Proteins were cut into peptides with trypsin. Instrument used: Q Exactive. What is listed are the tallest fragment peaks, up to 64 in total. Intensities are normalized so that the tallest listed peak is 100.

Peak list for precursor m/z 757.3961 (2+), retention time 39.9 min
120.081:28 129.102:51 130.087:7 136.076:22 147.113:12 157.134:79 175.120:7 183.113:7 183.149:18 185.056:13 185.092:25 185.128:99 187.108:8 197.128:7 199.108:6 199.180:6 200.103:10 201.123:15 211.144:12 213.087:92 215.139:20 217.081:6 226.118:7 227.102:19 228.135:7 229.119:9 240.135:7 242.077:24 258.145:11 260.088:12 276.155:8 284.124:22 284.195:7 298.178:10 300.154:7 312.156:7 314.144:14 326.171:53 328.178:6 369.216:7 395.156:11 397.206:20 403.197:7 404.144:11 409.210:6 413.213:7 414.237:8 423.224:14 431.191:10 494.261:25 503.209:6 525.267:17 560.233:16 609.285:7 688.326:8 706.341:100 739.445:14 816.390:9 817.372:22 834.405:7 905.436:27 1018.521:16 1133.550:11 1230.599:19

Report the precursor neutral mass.
1512.778 Da, i.e. (m/z − 1.00728) × 2.

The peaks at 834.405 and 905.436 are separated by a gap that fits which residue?
Gap: 71.031 | Match: alanine (A) | Residue mass: 71.037

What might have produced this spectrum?
AIVPDIAQPDAFEK
P(correct): 0.99

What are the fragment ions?
y1 +K 147.113
y2 +E 276.155
y3 +F 423.224
y4 +A 494.261
y5 +D 609.285
y6 +P 706.341
y7 +Q 834.405
y8 +A 905.436
y9 +I 1018.521
y10 +D 1133.550
y11 +P 1230.599
b2 +AI 185.128
b3 +V 284.195
y1-H2O 129.102
y1-NH3 130.087
y2-H2O 258.145
y6-H2O 688.326
y7-H2O 816.390
y7-NH3 817.372
a2 157.134
internal PD-CO 185.092
internal VP 197.128
internal AQ 200.103
internal DI-CO 201.123
internal PD 213.087
internal QP 226.118
internal DI 229.119
internal PDA 284.124
internal DIA 300.154
internal VPD 312.156
internal PDI 326.171
internal PDIA 397.206
internal PDAF 431.191
internal PDIAQ 525.267
internal PDAFE 560.233
Imm-F 120.081